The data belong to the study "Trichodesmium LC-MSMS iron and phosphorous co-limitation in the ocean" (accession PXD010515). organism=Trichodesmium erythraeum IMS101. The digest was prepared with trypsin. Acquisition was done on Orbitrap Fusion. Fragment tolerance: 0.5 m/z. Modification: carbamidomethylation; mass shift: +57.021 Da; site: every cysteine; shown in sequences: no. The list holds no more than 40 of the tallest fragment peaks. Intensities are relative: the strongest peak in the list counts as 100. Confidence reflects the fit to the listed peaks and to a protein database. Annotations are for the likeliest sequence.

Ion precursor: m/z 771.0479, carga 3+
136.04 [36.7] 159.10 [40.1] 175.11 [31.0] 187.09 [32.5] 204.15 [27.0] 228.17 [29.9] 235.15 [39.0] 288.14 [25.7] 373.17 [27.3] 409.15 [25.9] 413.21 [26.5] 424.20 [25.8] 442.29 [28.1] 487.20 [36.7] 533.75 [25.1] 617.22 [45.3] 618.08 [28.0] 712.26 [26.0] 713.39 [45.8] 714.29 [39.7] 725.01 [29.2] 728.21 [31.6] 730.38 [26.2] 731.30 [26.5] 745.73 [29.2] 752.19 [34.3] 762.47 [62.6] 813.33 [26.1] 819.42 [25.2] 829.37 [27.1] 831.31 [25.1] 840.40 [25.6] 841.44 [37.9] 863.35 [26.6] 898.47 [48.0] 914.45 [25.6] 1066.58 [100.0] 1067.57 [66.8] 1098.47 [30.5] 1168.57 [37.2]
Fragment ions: 159.10 (immonium W), 175.11 (y1), 288.14 (y2), 373.17 (y7++), 533.75 (y11++), 712.26 (b5), 813.33 (b6), 841.44 (y8), 898.47 (y9), 1066.58 (y11), 1067.57 (y11 13C), 1098.47 (b9)
Putative IDs:
#1 WQNPWTGEVM[+15.9949]PAGPNTALGLR (prob. 0.90)
Mods: oxidation on M10
Molecular formula: C103H155N29O30S
Calculated monoisotopic mass: 2310.1215 Da
Mass error: +0.1 ppm
Backbone bonds with an ion: 9 of 20
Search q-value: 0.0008
Protein: ErfK/YbiS/YcfS/YnhG (Tery_2124, Q113G5)
Location: 140-160
Protein's organism: Trichodesmium erythraeum
Measured neutral mass: 2310.122 Da
Residues whose order the peaks leave open: W1-W5, G7-V9, P11-A12, N15-G19